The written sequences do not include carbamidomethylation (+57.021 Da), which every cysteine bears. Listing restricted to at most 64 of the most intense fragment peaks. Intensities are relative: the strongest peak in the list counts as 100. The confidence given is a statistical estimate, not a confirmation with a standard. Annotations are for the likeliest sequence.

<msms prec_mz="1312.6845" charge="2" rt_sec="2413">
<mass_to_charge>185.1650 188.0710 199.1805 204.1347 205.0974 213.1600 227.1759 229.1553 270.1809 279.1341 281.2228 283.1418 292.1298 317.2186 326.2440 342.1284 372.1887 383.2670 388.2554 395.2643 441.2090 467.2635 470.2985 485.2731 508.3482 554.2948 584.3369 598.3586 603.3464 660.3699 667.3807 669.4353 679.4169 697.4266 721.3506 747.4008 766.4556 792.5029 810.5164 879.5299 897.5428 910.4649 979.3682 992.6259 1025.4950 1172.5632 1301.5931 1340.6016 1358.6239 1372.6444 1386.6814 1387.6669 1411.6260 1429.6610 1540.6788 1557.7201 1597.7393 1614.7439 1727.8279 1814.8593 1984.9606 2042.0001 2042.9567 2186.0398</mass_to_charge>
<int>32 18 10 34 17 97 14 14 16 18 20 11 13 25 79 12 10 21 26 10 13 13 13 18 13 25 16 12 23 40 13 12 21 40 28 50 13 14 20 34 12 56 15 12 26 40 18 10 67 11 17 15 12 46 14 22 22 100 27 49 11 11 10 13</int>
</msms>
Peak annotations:
317.2186: y3+
388.2554: y4+
603.3464: y6+
660.3699: y7+
747.4008: y8+
910.4649: y9+
1025.4950: y10+
1172.5632: y11+
1301.5931: y12+
1358.6239: y13+
1429.6610: y14+
1557.7201: y15+
1614.7439: y16+
1727.8279: y17+
1814.8593: y18+
1984.9606: y20+
2042.0001: y21+
2186.0398: y23+
213.1600: b2+
326.2440: b3+
697.4266: b8+
810.5164: b9+
897.5428: b10+
679.4169: b8-H2O+
792.5029: b9-H2O+
879.5299: b10-H2O+
185.1650: a2+
669.4353: a8+
199.1805: internal LI-CO
227.1759: internal LI
Match: VLILGSGGLSIGQAGEFDYSGSQAVKA 99%
Formula: C116H186N30O39; Calculated mass: 2623.3493 Da; Backbone bonds with an ion: 21 of 26; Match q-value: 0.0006; Termini: one end was not made by the enzyme

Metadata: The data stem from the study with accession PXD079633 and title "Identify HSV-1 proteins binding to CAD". Material from Homo sapiens was analysed. Anti-Flag or IgG agarose pull-down from HSV-1-infected HEK293T expressing Flag-CAD; on-bead DTT/IAA reduction-alkylation, trypsin digestion, C18 desalting; C18 PepMap nanoLC, Q Exactive positive mode, top-14 DDA; Proteome Discoverer SEQUEST with Minora label-free quantification. The digesting enzyme was trypsin. The instrument in this experiment was Q Exactive; ions were fragmented by HCD.